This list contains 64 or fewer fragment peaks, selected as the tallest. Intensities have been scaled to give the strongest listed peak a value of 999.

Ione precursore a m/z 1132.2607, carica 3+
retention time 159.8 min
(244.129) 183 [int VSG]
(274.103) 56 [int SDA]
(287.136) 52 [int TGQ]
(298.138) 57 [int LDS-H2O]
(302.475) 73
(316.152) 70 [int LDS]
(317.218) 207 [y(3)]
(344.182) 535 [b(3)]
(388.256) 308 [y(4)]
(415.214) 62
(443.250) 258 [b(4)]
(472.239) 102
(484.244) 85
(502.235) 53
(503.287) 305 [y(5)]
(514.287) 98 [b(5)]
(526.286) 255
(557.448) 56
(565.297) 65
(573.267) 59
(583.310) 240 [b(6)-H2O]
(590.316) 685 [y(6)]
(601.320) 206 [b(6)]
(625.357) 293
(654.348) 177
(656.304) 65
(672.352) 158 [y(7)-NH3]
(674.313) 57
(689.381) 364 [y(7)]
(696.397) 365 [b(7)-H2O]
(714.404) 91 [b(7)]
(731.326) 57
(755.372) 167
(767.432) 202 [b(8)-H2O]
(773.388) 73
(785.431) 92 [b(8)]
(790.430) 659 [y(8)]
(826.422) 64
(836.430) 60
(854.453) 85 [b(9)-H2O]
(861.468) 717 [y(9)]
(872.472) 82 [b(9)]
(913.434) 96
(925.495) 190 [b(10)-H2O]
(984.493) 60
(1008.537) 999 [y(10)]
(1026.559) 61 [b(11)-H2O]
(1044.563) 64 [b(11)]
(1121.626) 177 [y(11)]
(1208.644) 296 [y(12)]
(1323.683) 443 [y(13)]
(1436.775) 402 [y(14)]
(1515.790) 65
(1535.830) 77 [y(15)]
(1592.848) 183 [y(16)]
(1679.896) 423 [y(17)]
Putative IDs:
1. TELVASIASATGQSQATVSGVLDSLFATVSDAVAK (99%)
PTMs: none | Theoretical neutral mass: 3393.7515 Da | Matched intensity: 82% | Cleavages seen: 23 of 34 | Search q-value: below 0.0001 | Source protein: HU family DNA-binding protein (NMQ05_17290, A0ACD4B633) | Location: 9-43

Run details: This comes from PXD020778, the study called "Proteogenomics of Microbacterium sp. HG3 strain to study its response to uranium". Species: Microbacterium sp. Digest: trypsin. Measured on Q Exactive HF.